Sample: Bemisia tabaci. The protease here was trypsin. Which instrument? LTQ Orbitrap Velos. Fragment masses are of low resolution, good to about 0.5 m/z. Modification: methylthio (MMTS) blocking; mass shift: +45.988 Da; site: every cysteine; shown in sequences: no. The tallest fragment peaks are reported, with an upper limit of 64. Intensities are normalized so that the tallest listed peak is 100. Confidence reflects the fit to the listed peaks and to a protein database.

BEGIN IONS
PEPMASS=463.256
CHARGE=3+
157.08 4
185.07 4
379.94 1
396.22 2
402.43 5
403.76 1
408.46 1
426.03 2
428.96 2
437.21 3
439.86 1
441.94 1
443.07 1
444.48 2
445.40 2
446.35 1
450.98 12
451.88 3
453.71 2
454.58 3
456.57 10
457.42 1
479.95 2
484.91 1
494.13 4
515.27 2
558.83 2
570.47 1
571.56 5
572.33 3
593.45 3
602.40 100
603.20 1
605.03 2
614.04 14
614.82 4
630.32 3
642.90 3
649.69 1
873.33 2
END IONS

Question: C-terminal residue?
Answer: R (arginine).

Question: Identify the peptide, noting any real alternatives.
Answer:
1. AISEATGKDIINR | confident, 99%

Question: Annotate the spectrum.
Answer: b2 at 185.07 | b9(2+) at 437.21 | y4 at 515.27 | y10(2+) at 558.83 | y11-H2O(2+) at 593.45 | y11(2+) at 602.40

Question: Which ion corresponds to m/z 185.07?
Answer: Peak at m/z 185.07, assigned b2: the first 2 residues (AI), charge 1+.

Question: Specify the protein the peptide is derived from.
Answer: ATP-citrate synthase (BEMITA_LOCUS6533, A0A7S5LK56), residues 5 to 17.

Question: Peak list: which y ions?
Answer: y4, y10 and y11.

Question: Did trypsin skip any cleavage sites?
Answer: Yes: after K8 (1 in all).